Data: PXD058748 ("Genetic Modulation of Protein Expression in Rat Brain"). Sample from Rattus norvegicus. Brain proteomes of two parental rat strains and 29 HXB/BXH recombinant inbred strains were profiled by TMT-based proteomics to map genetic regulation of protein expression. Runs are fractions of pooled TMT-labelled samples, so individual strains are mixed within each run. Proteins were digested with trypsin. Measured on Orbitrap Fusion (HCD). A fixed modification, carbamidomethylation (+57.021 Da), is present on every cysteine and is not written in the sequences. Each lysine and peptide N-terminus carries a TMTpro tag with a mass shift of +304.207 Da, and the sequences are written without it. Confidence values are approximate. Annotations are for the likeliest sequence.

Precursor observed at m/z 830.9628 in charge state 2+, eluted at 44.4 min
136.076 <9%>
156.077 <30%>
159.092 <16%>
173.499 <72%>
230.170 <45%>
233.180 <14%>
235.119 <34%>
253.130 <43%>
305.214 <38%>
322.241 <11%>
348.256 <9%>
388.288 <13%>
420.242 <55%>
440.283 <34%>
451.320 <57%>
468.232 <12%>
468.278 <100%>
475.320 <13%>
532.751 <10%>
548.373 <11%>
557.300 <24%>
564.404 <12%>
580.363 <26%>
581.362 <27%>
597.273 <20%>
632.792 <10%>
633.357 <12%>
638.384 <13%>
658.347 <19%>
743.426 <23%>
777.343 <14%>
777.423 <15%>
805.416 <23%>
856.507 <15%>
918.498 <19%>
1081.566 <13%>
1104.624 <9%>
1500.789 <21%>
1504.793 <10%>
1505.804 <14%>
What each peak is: y1 +K 451.320, y2 +E 580.363, y3 +Y 743.426, y4 +L 856.507, y6 +TF 1104.624, b1 +D 420.242, b2 +H 557.300, b3 +T 658.347, b4 +F 805.416, b5 +L 918.498, b6 +Y 1081.566, a4 777.423, Y immonium 136.076, whole tag 305.214
Possible sequences:
1) DHTFLYEK 99%
Chemical formula: C65[13C]14H119N13[15N]4O21
Error: -0.4 ppm
Share of listed intensity explained: 36%
Backbone bonds with an ion: 7 of 7
Neutral mass: 1659.911 Da
Residues the ladder does not order: none